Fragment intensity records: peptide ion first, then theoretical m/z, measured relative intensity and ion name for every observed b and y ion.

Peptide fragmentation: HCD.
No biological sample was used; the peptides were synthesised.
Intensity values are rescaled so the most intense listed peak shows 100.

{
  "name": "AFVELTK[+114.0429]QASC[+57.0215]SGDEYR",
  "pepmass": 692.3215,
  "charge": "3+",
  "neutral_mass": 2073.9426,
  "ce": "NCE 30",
  "peak_list": [
  {"mz": 175.1190, "intensity": 13, "label": "y1"},
  {"mz": 219.1128, "intensity": 100, "label": "b2"},
  {"mz": 318.1812, "intensity": 23, "label": "b3"},
  {"mz": 338.1823, "intensity": 22, "label": "y2"},
  {"mz": 443.6716, "intensity": 6, "label": "y7++"},
  {"mz": 447.2238, "intensity": 16, "label": "b4"},
  {"mz": 467.2249, "intensity": 22, "label": "y3"},
  {"mz": 516.2797, "intensity": 2, "label": "b8++"},
  {"mz": 560.3079, "intensity": 4, "label": "b5"},
  {"mz": 582.2518, "intensity": 5, "label": "y4"},
  {"mz": 639.2733, "intensity": 25, "label": "y5"},
  {"mz": 661.3555, "intensity": 5, "label": "b6"},
  {"mz": 707.8044, "intensity": 34, "label": "y11++"},
  {"mz": 726.3053, "intensity": 52, "label": "y6"},
  {"mz": 758.3282, "intensity": 49, "label": "y12++"},
  {"mz": 814.8703, "intensity": 28, "label": "y13++"},
  {"mz": 879.3916, "intensity": 22, "label": "y14++"},
  {"mz": 886.3359, "intensity": 44, "label": "y7"},
  {"mz": 928.9258, "intensity": 18, "label": "y15++"},
  {"mz": 973.3680, "intensity": 79, "label": "y8"},
  {"mz": 1044.4052, "intensity": 80, "label": "y9"},
  {"mz": 1172.4636, "intensity": 54, "label": "y10"},
  {"mz": 1414.6016, "intensity": 7, "label": "y11"},
  {"mz": 1515.6493, "intensity": 5, "label": "y12"}
]
}

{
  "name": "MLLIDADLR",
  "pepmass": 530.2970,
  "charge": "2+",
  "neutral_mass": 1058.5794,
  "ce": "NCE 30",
  "peak_list": [
  {"mz": 175.1190, "intensity": 4, "label": "y1"},
  {"mz": 245.1318, "intensity": 66, "label": "b2"},
  {"mz": 288.2030, "intensity": 36, "label": "y2"},
  {"mz": 351.6927, "intensity": 2, "label": "y6++"},
  {"mz": 358.2159, "intensity": 24, "label": "b3"},
  {"mz": 403.2299, "intensity": 2, "label": "y3"},
  {"mz": 408.2347, "intensity": 2, "label": "y7++"},
  {"mz": 474.2671, "intensity": 15, "label": "y4"},
  {"mz": 586.3269, "intensity": 1, "label": "b5"},
  {"mz": 589.2940, "intensity": 62, "label": "y5"},
  {"mz": 702.3781, "intensity": 74, "label": "y6"},
  {"mz": 815.4622, "intensity": 100, "label": "y7"},
  {"mz": 928.5462, "intensity": 14, "label": "y8"}
]
}

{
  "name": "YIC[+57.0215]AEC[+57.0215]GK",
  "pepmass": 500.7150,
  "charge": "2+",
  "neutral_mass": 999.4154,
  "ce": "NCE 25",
  "peak_list": [
  {"mz": 204.1343, "intensity": 1, "label": "y2"},
  {"mz": 277.1547, "intensity": 20, "label": "b2"},
  {"mz": 362.6413, "intensity": 13, "label": "y6++"},
  {"mz": 364.1649, "intensity": 5, "label": "y3"},
  {"mz": 419.1833, "intensity": 6, "label": "y7++"},
  {"mz": 437.1853, "intensity": 5, "label": "b3"},
  {"mz": 493.2075, "intensity": 5, "label": "y4"},
  {"mz": 564.2446, "intensity": 15, "label": "y5"},
  {"mz": 724.2753, "intensity": 100, "label": "y6"},
  {"mz": 837.3593, "intensity": 7, "label": "y7"}
]
}

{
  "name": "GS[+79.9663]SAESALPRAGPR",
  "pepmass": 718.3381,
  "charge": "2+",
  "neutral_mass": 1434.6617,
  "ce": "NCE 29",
  "peak_list": [
  {"mz": 175.1190, "intensity": 16, "label": "y1"},
  {"mz": 329.1932, "intensity": 9, "label": "y3"},
  {"mz": 383.7378, "intensity": 21, "label": "y7++"},
  {"mz": 400.2303, "intensity": 12, "label": "y4"},
  {"mz": 419.2563, "intensity": 14, "label": "y8++"},
  {"mz": 462.7723, "intensity": 92, "label": "y9++"},
  {"mz": 527.2936, "intensity": 6, "label": "y10++"},
  {"mz": 562.8122, "intensity": 16, "label": "y11++"},
  {"mz": 606.3282, "intensity": 100, "label": "y12++"},
  {"mz": 653.3842, "intensity": 47, "label": "y6"}
]
}

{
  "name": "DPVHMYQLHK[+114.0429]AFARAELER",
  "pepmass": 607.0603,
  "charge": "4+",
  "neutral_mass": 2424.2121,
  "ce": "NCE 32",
  "peak_list": [
  {"mz": 175.1190, "intensity": 15, "label": "y1"},
  {"mz": 213.0870, "intensity": 19, "label": "b2"},
  {"mz": 312.1554, "intensity": 5, "label": "b3"},
  {"mz": 417.2456, "intensity": 5, "label": "y3"},
  {"mz": 449.2143, "intensity": 6, "label": "b4"},
  {"mz": 481.2601, "intensity": 21, "label": "y11+++"},
  {"mz": 496.2696, "intensity": 5, "label": "y8++"},
  {"mz": 518.9548, "intensity": 3, "label": "y12+++"},
  {"mz": 531.7881, "intensity": 24, "label": "y9++"},
  {"mz": 546.2882, "intensity": 3, "label": "y4"},
  {"mz": 561.2635, "intensity": 2, "label": "b9++"},
  {"mz": 580.2548, "intensity": 5, "label": "b5"},
  {"mz": 615.9955, "intensity": 20, "label": "y14+++"},
  {"mz": 617.3253, "intensity": 4, "label": "y5"},
  {"mz": 652.8571, "intensity": 46, "label": "y10++"},
  {"mz": 659.6756, "intensity": 44, "label": "y15+++"},
  {"mz": 705.3619, "intensity": 100, "label": "y16+++"},
  {"mz": 721.3866, "intensity": 47, "label": "y11++"},
  {"mz": 738.3847, "intensity": 14, "label": "y17+++"},
  {"mz": 743.3181, "intensity": 4, "label": "b6"},
  {"mz": 777.9286, "intensity": 28, "label": "y12++"},
  {"mz": 841.9579, "intensity": 20, "label": "y13++"},
  {"mz": 871.3767, "intensity": 7, "label": "b7"},
  {"mz": 923.4896, "intensity": 51, "label": "y14++"},
  {"mz": 984.4608, "intensity": 6, "label": "b8"},
  {"mz": 989.0098, "intensity": 25, "label": "y15++"}
]
}

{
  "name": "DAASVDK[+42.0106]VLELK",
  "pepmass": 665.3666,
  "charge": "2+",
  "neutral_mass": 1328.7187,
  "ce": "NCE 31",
  "peak_list": [
  {"mz": 147.1128, "intensity": 15, "label": "y1"},
  {"mz": 187.0713, "intensity": 100, "label": "b2"},
  {"mz": 258.1085, "intensity": 41, "label": "b3"},
  {"mz": 260.1969, "intensity": 25, "label": "y2"},
  {"mz": 345.1405, "intensity": 18, "label": "b4"},
  {"mz": 389.2395, "intensity": 23, "label": "y3"},
  {"mz": 443.7658, "intensity": 3, "label": "y7++"},
  {"mz": 444.2089, "intensity": 2, "label": "b5"},
  {"mz": 493.3000, "intensity": 8, "label": "y8++"},
  {"mz": 502.3235, "intensity": 33, "label": "y4"},
  {"mz": 536.8160, "intensity": 3, "label": "y9++"},
  {"mz": 559.2358, "intensity": 1, "label": "b6"},
  {"mz": 572.3346, "intensity": 3, "label": "y10++"},
  {"mz": 601.3920, "intensity": 21, "label": "y5"},
  {"mz": 729.3414, "intensity": 3, "label": "b7"},
  {"mz": 771.4975, "intensity": 23, "label": "y6"},
  {"mz": 828.4098, "intensity": 3, "label": "b8"},
  {"mz": 886.5244, "intensity": 91, "label": "y7"},
  {"mz": 985.5928, "intensity": 40, "label": "y8"},
  {"mz": 1072.6249, "intensity": 62, "label": "y9"},
  {"mz": 1143.6620, "intensity": 16, "label": "y10"}
]
}